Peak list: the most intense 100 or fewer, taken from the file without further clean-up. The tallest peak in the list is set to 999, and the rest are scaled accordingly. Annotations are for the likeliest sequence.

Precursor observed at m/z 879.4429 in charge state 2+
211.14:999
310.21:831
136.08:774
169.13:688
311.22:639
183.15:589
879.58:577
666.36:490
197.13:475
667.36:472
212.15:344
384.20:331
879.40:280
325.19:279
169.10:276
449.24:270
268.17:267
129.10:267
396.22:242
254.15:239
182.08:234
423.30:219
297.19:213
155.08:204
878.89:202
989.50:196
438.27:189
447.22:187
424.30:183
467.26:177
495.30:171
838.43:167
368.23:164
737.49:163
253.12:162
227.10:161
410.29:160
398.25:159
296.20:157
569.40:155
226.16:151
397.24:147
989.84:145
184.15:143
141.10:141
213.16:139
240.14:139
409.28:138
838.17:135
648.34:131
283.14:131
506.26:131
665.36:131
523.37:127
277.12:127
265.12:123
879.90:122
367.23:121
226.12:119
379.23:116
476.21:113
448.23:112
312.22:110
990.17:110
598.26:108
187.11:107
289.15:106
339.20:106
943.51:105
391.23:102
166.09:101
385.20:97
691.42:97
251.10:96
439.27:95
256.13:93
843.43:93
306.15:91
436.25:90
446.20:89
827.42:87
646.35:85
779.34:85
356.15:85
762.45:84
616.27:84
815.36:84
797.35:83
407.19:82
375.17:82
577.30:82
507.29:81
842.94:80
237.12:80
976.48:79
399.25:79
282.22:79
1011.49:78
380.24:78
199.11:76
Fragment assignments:
y1: 182.08
y2: 253.12
y4: 449.24
y5: 506.26
y6: 577.30
y7: 648.34
y10: 943.51
b3: 306.15
b4: 407.19
b8: 815.36
b10: 1011.49
b5-H2O: 476.21
b8-H2O: 797.35
immonium Y: 136.08
Top hit: AAYTSYSAPVVAAGPVAY
Estimated probability: 99%
Next best: n/a
Molecular formula: C82H120N18O25; Monoisotopic mass: 1756.8672 Da; Intensity explained: 13%; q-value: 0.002; Neutral mass: 1756.871 Da

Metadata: Sample species: Hermetia illucens. The sample: material: whole larvae; time: fifth-instar larvae, 24 h after challenge; treatment: untreated control; extract: 8 M urea lysate, ultrafiltration filtrate (peptides). Digestion protocol: none (no protease). Data were collected with HCD fragmentation on Q Exactive HF-X.